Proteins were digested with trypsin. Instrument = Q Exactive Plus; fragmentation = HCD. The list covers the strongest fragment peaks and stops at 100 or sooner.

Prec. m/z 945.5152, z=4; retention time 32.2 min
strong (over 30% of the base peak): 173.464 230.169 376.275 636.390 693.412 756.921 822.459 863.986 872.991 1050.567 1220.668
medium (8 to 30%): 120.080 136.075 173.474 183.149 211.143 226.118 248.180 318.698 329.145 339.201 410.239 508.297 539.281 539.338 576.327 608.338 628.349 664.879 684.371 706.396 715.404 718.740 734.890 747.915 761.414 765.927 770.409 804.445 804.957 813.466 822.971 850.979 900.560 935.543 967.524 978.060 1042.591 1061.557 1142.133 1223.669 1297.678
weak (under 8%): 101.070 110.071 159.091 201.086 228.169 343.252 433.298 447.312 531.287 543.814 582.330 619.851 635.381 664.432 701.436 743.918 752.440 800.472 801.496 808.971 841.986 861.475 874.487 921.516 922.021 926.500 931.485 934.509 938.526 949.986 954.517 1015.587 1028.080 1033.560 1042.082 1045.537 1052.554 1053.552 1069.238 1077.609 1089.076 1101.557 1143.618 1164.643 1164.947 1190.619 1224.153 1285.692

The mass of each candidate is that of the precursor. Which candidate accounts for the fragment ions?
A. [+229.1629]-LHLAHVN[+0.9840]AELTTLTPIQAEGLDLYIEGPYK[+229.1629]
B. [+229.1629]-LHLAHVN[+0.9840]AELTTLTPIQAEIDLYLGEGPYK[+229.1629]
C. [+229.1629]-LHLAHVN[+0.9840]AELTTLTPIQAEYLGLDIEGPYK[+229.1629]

C, that is, [+229.1629]-LHLAHVN[+0.9840]AELTTLTPIQAEYLGLDIEGPYK[+229.1629]. b and y ions matched: 27 for A, 27 for B and 30 for C.

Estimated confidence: 99%
Fragment assignments:
101.07	Imm-Q
110.07	Imm-H
136.08	Imm-Y
183.15	internal PI-CO
201.09	internal AE
211.14	internal PI
230.17	intact tag
318.70	y3 2+
329.15	internal QAE
339.20	b7 3+
343.25	b1
376.28	y1
410.24	internal PIQA
508.30	b7 2+
539.28	internal PIQAE
539.34	y2
543.81	b8 2+
582.33	y8 2+
608.34	b9 2+
636.39	y3
664.43	b4
664.88	b10 2+
693.41	y4
706.40	b11-H2O 2+
715.40	b11 2+
718.74	b18 3+
756.92	b12-H2O 2+
765.93	b12 2+
801.50	b5
804.45	y5-H2O
813.47	b13-H2O 2+
822.46	y5
863.99	b14-H2O 2+
872.99	b14 2+
900.56	b6
921.52	b15 2+
922.02	b15 2+ M+1
935.54	y6
978.06	b16 2+
1015.59	b7
1042.08	b17 2+
1042.59	b17 2+ M+1
1050.57	y7
1077.61	b18 2+
1142.13	b19 2+
1220.67	y9
1223.67	b20 2+